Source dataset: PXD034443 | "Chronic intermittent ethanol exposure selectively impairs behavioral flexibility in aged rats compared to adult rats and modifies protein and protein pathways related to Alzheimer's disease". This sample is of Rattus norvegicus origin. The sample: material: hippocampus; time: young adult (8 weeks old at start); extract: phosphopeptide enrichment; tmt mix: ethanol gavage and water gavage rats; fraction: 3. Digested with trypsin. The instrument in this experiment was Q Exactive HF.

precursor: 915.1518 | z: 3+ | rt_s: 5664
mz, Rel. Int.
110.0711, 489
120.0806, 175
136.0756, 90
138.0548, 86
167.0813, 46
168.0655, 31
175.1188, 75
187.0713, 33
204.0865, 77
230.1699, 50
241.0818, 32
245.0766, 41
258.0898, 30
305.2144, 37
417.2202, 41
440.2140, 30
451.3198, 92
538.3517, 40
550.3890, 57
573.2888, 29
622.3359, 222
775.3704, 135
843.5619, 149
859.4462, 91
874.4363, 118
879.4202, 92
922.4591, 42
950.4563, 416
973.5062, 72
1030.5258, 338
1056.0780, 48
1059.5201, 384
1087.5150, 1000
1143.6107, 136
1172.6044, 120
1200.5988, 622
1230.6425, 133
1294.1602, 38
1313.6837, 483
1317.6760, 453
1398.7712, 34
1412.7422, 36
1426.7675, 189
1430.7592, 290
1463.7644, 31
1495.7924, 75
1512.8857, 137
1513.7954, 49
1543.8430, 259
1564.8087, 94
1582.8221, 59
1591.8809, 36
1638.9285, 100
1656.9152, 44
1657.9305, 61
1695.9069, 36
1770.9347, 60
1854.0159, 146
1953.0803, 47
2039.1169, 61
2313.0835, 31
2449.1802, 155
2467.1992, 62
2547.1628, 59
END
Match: (+304.21)-STEPC(+57.02)AHLLISSIGVVGTAEQNR
Estimated probability: 99%
Modifications: a TMTpro tag on the N-terminus and carbamidomethylation on C5 | Elemental formula: C110[13C]7H196N32[15N]2O39S | Monoisotopic mass: 2742.4295 Da | Precursor error: +1.5 ppm | Intensity explained: 76% | Backbone bonds with an ion: 15 of 22 | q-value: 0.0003 | Protein's organism: Rattus norvegicus | Observed mass: 2742.434 Da
Interpreted peaks: 110.0711 imm(H); 175.1188 y1; 258.0898 internal PC(+57.02); 305.2144 cleaved tag; 417.2202 y3; 622.3359 b3; 775.3704 y7; 874.4363 y8; 879.4202 b5; 922.4591 a6; 950.4563 b6; 973.5062 y9; 1030.5258 y10; 1059.5201 a7; 1087.5150 b7; 1143.6107 y11; 1172.6044 a8; 1200.5988 b8; 1230.6425 y12; 1313.6837 b9; 1317.6760 y13; 1398.7712 a10; 1412.7422 y14-H2O; 1426.7675 b10; 1430.7592 y14; 1495.7924 b11-H2O; 1513.7954 b11; 1543.8430 y15; 1582.8221 b12-H2O; 1638.9285 y16-H2O; 1656.9152 y16; 1657.9305 y16 M+1; 1695.9069 b13-H2O; 1770.9347 b14